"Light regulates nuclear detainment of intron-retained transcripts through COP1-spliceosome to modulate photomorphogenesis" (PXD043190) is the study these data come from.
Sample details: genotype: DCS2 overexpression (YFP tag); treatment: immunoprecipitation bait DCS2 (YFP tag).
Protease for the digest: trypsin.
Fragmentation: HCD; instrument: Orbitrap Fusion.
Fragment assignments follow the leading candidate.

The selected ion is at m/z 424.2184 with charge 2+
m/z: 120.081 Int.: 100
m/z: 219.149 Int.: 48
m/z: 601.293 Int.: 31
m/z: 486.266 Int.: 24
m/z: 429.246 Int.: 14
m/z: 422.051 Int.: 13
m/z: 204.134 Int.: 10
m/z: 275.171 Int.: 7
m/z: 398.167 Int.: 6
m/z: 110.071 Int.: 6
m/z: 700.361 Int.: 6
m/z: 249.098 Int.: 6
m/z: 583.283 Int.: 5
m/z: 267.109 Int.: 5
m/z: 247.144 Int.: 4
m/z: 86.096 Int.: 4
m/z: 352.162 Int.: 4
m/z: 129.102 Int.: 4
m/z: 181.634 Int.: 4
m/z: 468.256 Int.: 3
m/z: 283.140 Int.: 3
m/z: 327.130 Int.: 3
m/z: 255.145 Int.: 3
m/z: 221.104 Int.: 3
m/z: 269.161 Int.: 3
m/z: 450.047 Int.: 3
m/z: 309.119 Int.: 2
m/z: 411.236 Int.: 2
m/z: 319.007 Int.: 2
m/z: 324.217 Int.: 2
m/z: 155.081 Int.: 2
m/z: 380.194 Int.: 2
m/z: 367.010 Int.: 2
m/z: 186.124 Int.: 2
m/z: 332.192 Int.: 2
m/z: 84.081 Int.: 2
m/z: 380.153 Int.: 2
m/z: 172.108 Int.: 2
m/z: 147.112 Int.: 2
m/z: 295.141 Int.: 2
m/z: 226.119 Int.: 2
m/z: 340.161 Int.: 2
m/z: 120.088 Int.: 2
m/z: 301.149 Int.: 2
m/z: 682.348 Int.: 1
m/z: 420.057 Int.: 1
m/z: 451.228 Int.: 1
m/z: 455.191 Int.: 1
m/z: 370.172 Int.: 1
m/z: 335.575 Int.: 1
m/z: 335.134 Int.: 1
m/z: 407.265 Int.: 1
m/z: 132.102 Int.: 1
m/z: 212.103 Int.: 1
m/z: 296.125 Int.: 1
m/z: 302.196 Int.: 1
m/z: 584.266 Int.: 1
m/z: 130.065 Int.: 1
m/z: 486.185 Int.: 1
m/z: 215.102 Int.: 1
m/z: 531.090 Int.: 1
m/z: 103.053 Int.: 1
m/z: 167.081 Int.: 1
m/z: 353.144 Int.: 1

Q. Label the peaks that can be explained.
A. {"147.112": "y(1)", "204.134": "y(2)", "275.171": "y(3)", "332.192": "y(4)", "429.246": "y(5)", "486.266": "y(6)", "601.293": "y(7)", "301.149": "y(7)^2", "700.361": "y(8)", "247.144": "b(2)", "129.102": "y(1)-H2O", "186.124": "y(2)-H2O", "583.283": "y(7)-H2O", "584.266": "y(7)-NH3", "682.348": "y(8)-H2O", "219.149": "a(2)", "155.081": "int GP", "212.103": "int GPG", "215.102": "int VD", "226.119": "int PGA", "283.140": "int GPGA", "327.130": "int DGPG", "84.081": "immonium K-NH3", "120.081": "immonium F"}

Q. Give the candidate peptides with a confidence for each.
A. FVDGPGAGK (secure)

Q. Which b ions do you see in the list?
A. b2.

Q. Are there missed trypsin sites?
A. Zero.

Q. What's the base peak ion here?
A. At m/z 120.081: immonium F, corresponding to the immonium ion of phenylalanine.